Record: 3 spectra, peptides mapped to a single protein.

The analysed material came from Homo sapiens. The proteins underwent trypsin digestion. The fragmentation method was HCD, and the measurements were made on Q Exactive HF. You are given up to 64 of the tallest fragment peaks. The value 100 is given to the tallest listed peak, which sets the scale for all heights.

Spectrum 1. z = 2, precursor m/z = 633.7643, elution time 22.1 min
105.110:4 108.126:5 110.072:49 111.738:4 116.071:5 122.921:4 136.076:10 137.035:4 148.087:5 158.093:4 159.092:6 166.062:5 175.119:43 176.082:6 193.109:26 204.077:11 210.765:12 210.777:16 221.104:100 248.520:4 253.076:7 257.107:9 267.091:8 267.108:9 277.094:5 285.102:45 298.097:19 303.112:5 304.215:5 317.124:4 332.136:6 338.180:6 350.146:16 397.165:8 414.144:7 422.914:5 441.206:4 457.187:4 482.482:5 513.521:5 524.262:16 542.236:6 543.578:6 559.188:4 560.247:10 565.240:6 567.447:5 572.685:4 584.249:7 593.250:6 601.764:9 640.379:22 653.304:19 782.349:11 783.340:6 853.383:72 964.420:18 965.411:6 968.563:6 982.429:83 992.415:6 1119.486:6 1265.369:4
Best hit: M[+15.9949]HEAEEWYR (very high, 99%)
Fragment matches:
175.119 → y1
338.180 → y2
524.262 → y3
653.304 → y4
782.349 → y5
853.383 → y6
982.429 → y7
1119.486 → y8
560.247 → y8++
285.102 → b2
414.144 → b3
158.093 → y1-NH3
964.420 → y7-H2O
221.104 → b2-CH4SO
267.091 → b2-H2O
350.146 → b3-CH4SO
257.107 → a2
601.764 → precursor-CH4SO++
267.108 → int. HE
110.072 → imm H
136.076 → imm Y
159.092 → imm W

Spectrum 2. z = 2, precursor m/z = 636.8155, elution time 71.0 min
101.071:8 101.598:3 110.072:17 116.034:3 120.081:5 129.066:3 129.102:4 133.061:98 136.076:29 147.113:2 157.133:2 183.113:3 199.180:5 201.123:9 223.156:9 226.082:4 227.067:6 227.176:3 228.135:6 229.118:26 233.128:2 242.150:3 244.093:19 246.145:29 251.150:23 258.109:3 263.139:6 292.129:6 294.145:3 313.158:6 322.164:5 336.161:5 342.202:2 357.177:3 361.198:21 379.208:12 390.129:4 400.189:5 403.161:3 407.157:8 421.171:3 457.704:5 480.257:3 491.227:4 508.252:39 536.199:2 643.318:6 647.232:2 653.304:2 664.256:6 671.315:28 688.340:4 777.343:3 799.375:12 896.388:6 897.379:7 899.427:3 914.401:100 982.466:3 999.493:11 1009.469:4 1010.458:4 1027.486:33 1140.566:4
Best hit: HLQEYQDLLN (very high, 99%)
Fragment matches:
133.061 → y1
246.145 → y2
251.150 → b2
379.208 → b3
508.252 → b4
671.315 → b5
336.161 → b5++
799.375 → b6
400.189 → b6++
914.401 → b7
457.704 → b7++
1027.486 → b8
1140.566 → b9
116.034 → y1-NH3
228.135 → y2-H2O
229.118 → y2-NH3
342.202 → y3-NH3
361.198 → b3-H2O
491.227 → b4-NH3
653.304 → b5-H2O
896.388 → b7-H2O
897.379 → b7-NH3
1009.469 → b8-H2O
1010.458 → b8-NH3
223.156 → a2
480.257 → a4
643.318 → a5
999.493 → a8
199.180 → int. LL-CO
227.176 → int. LL
242.150 → int. LQ
244.093 → int. QD
258.109 → int. QE
292.129 → int. YQ
357.177 → int. QDL
403.161 → int. QEY-H2O
407.157 → int. YQD
421.171 → int. QEY
536.199 → int. EYQD
101.071 → imm Q
110.072 → imm H
136.076 → imm Y

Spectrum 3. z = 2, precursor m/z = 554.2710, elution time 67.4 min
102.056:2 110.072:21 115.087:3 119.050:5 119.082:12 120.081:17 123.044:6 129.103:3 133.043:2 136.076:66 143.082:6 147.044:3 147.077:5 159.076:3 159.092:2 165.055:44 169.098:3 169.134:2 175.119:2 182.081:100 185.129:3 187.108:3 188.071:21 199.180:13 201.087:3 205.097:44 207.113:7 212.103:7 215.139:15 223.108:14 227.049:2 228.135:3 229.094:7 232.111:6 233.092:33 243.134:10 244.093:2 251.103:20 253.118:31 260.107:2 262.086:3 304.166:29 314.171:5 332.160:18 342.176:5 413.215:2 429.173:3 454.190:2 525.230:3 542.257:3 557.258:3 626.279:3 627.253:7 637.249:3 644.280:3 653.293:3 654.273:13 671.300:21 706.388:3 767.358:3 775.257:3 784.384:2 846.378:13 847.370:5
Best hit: LEAENNLAAY (very high, 99%)
Fragment matches:
182.081 → y1
253.118 → y2
243.134 → b2
314.171 → b3
557.258 → b5
671.300 → b6
784.384 → b7
653.293 → b6-H2O
654.273 → b6-NH3
767.358 → b7-NH3
215.139 → a2
342.176 → int. NNL
413.215 → int. NNLA
429.173 → int. AENN
102.056 → imm E
136.076 → imm Y

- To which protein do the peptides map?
  Glial fibrillary acidic protein (GFAP, P14136).

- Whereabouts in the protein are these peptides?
  LEAENNLAAY (163-172), MHEAEEWYR (250-258), HLQEYQDLLN (345-354).

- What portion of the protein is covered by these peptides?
  7% of the sequence (29 out of 432 residues).